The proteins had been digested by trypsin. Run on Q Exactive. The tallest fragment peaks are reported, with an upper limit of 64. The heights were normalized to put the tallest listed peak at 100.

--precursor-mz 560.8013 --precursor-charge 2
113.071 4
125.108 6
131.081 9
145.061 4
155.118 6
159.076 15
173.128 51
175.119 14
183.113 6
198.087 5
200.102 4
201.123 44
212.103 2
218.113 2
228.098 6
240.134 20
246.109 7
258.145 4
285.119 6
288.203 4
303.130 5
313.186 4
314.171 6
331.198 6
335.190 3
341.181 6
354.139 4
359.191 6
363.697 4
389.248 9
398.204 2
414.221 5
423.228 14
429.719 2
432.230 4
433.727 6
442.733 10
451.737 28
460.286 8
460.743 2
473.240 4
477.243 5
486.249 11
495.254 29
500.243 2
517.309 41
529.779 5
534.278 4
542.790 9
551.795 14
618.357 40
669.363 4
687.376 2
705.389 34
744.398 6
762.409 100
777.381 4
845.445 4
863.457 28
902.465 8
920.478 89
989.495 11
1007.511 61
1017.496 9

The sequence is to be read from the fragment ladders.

Precursor m/z 560.8013 at 2+ works out to 1119.588 Da neutral mass.

y ladder from the C-terminus, baseline water + proton = 19.018:
y1 175.119: +156.101 = R
y2 288.203: +113.084 = L/I
y3 389.248: +101.045 = T
y4 460.286: +71.038 = A
y5 517.309: +57.023 = G
y6 618.357: +101.048 = T
y7 705.389: +87.032 = S
y8 762.409: +57.020 = G
y9 863.457: +101.048 = T
y10 920.478: +57.021 = G
y11 1007.511: +87.033 = S
Between the last y ion and the whole peptide (MH+): 113.08 = L/I

The b ions, taken from the N-terminus, build up from a proton (1.007):
b2 201.123: +200.116 = a mass that would fit L/I + S, or T + V
b3 258.145: +57.022 = G
b4 359.191: +101.046 = T

Record: peptide LSGTGSTGATIR, matched; mass 1119.588 Da, calculated. The steps do not tell L from I, so the letters chosen there are not shown by the ladders.

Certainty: very high, 99%
Annotation: int(GT-CO) = 131.081 | int(SG) = 145.061 | int(GT) = 159.076 | a2 = 173.128 | y1 = 175.119 | b2-H2O = 183.113 | b2 = 201.123 | int(SGT-H2O) = 228.098 | b3-H2O = 240.134 | int(SGT) = 246.109 | b3 = 258.145 | y2 = 288.203 | int(SGTG) = 303.130 | a4 = 331.198 | b4-H2O = 341.181 | b4 = 359.191 | y3 = 389.248 | b5-H2O = 398.204 | y9-H2O++ = 423.228 | y9++ = 432.230 | y10-H2O++ = 451.737 | y4 = 460.286 | y10++ = 460.743 | y11-H2O++ = 495.254 | y5 = 517.309 | precursor-H2O++ = 551.795 | y6 = 618.357 | y7-H2O = 687.376 | y7 = 705.389 | y8-H2O = 744.398 | y8 = 762.409 | y9-H2O = 845.445 | y9 = 863.457 | y10-H2O = 902.465 | y10 = 920.478 | y11-H2O = 989.495 | y11 = 1007.511